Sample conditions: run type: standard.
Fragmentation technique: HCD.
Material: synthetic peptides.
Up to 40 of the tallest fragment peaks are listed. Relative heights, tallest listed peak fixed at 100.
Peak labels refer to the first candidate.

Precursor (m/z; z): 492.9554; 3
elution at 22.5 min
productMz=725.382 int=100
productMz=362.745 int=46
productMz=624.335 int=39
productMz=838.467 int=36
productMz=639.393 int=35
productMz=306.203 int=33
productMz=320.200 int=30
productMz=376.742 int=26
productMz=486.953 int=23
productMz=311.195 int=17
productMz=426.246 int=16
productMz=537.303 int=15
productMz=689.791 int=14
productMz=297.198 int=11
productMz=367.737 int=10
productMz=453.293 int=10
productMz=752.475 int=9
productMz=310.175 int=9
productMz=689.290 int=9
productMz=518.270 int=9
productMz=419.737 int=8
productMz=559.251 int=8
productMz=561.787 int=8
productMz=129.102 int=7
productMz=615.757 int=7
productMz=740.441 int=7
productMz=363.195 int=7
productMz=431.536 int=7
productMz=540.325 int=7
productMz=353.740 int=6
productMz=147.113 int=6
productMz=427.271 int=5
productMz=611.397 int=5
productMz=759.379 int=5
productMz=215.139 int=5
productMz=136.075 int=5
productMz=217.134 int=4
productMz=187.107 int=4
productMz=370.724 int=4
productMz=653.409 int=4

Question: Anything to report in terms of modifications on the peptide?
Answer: No, nothing to report.

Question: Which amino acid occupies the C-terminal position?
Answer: Lysine, K.

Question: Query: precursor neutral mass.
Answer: Taking the proton mass 1.00728 off the m/z and then multiplying by 3 gives 1475.844 Da.

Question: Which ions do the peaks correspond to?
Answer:
| m/z | ion |
|---|---|
| 129.102 | y1-H2O |
| 136.075 | imm Y |
| 147.113 | y1 |
| 187.107 | internal SV |
| 215.139 | internal IT |
| 310.175 | y2 |
| 311.195 | b6-H2O^2+ |
| 320.200 | b6^2+ |
| 363.195 | y7^2+ |
| 367.737 | b7-H2O^2+ |
| 376.742 | b7^2+ |
| 419.737 | y8^2+ |
| 453.293 | b4 |
| 486.953 | parent-H2O^3+ |
| 537.303 | y5 |
| 540.325 | b5 |
| 611.397 | a6 |
| 624.335 | y6 |
| 639.393 | b6 |
| 725.382 | y7 |
| 752.475 | b7 |
| 838.467 | y8 |

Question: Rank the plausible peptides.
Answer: RKPASVITSGGIYK
Estimated confidence: near certain

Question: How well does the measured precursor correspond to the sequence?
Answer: We calculate m/z 492.9559, so the error is -1.1 ppm.

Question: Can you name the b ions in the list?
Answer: b4, b5, b6 and b7.

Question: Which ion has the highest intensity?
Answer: m/z 725.382 corresponds to y7, i.e. the last 7 residues (TSGGIYK), charge 1+.